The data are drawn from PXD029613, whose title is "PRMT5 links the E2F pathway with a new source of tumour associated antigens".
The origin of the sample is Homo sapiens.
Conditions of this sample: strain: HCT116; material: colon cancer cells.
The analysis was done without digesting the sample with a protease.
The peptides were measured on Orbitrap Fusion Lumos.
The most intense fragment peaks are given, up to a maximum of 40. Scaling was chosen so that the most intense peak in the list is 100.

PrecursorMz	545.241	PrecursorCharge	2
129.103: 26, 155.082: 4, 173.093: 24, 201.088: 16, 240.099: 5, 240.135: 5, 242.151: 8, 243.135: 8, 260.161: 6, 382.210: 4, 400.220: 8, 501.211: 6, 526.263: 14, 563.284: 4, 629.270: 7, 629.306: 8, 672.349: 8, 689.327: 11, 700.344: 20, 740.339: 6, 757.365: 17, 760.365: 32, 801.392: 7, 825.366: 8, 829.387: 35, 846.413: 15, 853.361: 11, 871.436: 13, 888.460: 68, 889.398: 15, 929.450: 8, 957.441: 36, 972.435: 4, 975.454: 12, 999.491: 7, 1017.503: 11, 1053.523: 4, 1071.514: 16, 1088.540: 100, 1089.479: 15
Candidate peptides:
1. AESYHQHFA [45%]
2. AEGGGGAGGSEQL [5%]
Matched peaks for the first candidate:
173.093	a2+
201.088	b2+
889.398	y7+
1089.479	precursor+
853.361	b7+
825.366	a7+
501.211	y8-NH3++
Probably co-isolated: AEKAYHEQL, charge 2, m/z 544.77; its peaks: y2+ 260.161, b4+ 400.220, y4+ 526.263, b5+ 563.284, y5+ 689.327, b6+ 700.344, y6+ 760.365, b7+ 829.387, y7+ 888.460, b8+ 957.441, y8+ 1017.503